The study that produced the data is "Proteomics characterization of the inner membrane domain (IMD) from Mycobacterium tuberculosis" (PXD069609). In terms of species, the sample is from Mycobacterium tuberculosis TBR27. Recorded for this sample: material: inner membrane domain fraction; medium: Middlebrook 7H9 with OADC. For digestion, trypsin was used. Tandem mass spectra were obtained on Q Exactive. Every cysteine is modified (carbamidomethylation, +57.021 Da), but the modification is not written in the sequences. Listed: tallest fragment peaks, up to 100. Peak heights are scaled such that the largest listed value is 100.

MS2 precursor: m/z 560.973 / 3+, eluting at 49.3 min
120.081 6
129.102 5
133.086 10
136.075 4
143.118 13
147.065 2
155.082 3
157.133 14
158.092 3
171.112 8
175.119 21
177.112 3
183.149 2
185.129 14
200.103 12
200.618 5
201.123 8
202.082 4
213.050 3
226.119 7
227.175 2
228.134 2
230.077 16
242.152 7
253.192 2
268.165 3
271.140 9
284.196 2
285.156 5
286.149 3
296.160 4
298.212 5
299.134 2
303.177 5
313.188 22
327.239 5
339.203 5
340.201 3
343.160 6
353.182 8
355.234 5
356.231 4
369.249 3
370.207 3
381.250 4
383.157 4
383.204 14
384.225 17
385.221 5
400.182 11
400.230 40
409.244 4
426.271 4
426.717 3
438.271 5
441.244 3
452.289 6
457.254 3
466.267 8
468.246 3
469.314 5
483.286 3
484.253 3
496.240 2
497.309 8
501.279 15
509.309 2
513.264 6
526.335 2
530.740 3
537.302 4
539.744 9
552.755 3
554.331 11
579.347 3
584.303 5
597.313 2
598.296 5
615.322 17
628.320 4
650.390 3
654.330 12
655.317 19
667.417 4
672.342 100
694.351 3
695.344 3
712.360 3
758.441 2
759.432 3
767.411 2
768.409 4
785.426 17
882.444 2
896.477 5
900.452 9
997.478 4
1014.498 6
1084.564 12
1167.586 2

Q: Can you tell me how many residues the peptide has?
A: 16 residues in total.

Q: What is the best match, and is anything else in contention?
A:
1. LAQALGINDLGNTPQR	very high

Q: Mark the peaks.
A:
- y(6), 672.342
- y(3), 400.230
- b(3), 313.188
- y(1), 175.119
- y(6)-NH3, 655.317
- b(4), 384.225
- y(5), 615.322
- y(7), 785.426
- int. ND, 230.077
- y(4), 501.279
- b(2), 185.129
- y(3)-NH3, 383.204
- a(2), 157.133
- int. LG-CO, 143.118
- y(6)-H2O, 654.330
- int. AQ, 200.103
- b(6), 554.331
- int. GIND, 400.182
- int. AQA, 271.140
- y(8), 900.452
- int. LG, 171.112
- b(5), 497.309
- int. ALG, 242.152
- int. PQ, 226.119
- int. IND, 343.160
- y(9), 1014.498
- int. ALGI, 355.234
- y(5)-NH3, 598.296
- y(2), 303.177
- y(3)++, 200.618
- b(9), 896.477
- b(4) M+1, 385.221
- a(5), 469.314
- int. GIN, 285.156
- int. ND-CO, 202.082
- b(6)-NH3, 537.302
- a(4), 356.231
- y(9)-NH3, 997.478
- b(7), 667.417
- b(3)-NH3, 296.160
- y(7)-NH3, 768.409
- y(1)-NH3, 158.092
- y(4)-NH3, 484.253
- b(7)-NH3, 650.390
- int. QALG, 370.207
- y(2)-NH3, 286.149
- y(7)-H2O, 767.411
- y(5)-H2O, 597.313
- y(8)-H2O, 882.444
- a(6), 526.335
- y(11)-NH3, 1167.586
- int. IN, 228.134
- int. LGI, 284.196

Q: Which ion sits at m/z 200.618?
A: The peak at m/z 200.618 belongs to y(3)++, i.e. the last 3 residues (PQR), charge 2+.